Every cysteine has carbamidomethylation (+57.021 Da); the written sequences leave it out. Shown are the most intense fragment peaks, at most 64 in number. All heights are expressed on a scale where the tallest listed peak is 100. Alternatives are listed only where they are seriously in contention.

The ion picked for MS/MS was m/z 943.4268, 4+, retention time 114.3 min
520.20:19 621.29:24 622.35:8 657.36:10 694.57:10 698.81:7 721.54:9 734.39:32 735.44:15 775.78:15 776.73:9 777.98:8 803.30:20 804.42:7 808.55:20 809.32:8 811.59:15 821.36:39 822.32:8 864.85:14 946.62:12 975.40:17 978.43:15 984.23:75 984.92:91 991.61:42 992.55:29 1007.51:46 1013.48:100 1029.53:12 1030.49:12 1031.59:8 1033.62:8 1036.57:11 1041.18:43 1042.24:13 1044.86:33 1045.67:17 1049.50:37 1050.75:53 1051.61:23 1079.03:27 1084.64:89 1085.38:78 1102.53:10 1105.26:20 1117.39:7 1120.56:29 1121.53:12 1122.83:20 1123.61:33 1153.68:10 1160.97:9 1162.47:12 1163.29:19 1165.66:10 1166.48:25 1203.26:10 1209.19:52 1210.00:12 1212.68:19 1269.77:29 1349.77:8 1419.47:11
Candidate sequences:
  GRDEAQPM[Oxidation]GDDAHSAMPAQVQDVDLADISLTDEEK (confidence 0.70)
  GRDEAQPMGDDAHSAM[Oxidation]PAQVQDVDLADISLTDEEK (confidence 0.25)
Localization is not certain.
Protein match: Transcription termination factor Rho (rho, A0A1Z3NDS0)
Observed mass: 3769.678 Da
Matched peaks for the first candidate:
  520.20 y4
  621.29 y5
  622.35 y5 M+1
  657.36 b6
  698.81 b13++
  734.39 y6
  735.44 y6 M+1
  777.98 b15++
  821.36 y7
  822.32 y7 M+1
  984.23 b28+++
  991.61 b19++
  1013.48 b29+++
  1041.18 b20++
  1049.50 y9
  1084.64 b31+++
  1102.53 y10-H2O
  1105.26 b21++ or y31+++
  1120.56 y10
  1121.53 y10 M+1
  1153.68 b22-H2O++
  1162.47 b22++
  1209.19 b34+++
  1269.77 b24++
  1349.77 y25++
  1419.47 b27++

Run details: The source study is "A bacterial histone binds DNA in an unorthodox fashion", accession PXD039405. Sample conditions: organism: Bdellovibrio bacteriovorus; material: cells; extract: sucrose gradient top fraction (soluble cytosolic proteins); method: LTQ Orbitrap Velos, CID, 120 min stepped gradient. Protease for the digest: trypsin. The technique used to fragment the peptides was CID. Fragment masses are of low resolution, good to about 0.5 m/z.